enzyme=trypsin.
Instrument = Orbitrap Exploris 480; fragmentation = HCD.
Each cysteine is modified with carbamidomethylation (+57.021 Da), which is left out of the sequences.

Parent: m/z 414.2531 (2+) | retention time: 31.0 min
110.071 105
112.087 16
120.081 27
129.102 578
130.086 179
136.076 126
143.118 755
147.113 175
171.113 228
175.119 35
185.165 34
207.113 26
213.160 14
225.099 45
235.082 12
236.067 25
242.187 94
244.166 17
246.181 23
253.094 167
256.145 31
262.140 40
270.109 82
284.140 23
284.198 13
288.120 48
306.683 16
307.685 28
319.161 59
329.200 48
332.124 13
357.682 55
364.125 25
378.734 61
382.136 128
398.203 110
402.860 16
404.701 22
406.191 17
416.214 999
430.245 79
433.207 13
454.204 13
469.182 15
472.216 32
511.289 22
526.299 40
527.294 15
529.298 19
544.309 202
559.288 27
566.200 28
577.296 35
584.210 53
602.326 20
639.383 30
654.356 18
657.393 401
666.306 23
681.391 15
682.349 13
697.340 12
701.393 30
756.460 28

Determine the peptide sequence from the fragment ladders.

The uncharged mass of the precursor at m/z 414.2531 (2+) is 826.492 Da.

From a start of water plus a proton (19.018), the y ions read from the C-terminal end:
y1 147.113: +128.095 = K
y2 262.140: +115.027 = D
y3 319.161: +57.021 = G
y4 416.214: +97.053 = P
y5 544.309: +128.095 = K
y6 657.393: +113.084 = L/I
y7 756.460: +99.067 = V
Spacing between the final y ion and MH+: 71.04 = A

b series, read from the N-terminus, starting from a proton (1.007):
b2 171.113: +170.106 = a mass that would fit A + V, or G + L/I
b3 284.198: +113.085 = L/I
b? 681.391: +397.193 = an unassigned stretch
(MH+ - H2O) less the final b ion: 128.10 = K

So the match is AVLKPGDK, and its mass works out to 826.491 Da. These steps cannot tell L from I.

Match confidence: near certain, 99%
Fragment matches:
  129.102 y(1)-H2O
  130.086 y(1)-NH3
  143.118 a(2)
  147.113 y(1)
  171.113 b(2)
  185.165 VL-CO internal
  213.160 VL internal
  242.187 LK internal
  262.140 y(2)
  270.109 PGD internal
  284.198 b(3)
  319.161 y(3)
  329.200 y(6)^2
  378.734 y(7)^2
  398.203 y(4)-H2O
  416.214 y(4)
  526.299 y(5)-H2O
  544.309 y(5)
  639.383 y(6)-H2O
  657.393 y(6)
  681.391 b(7)
  756.460 y(7)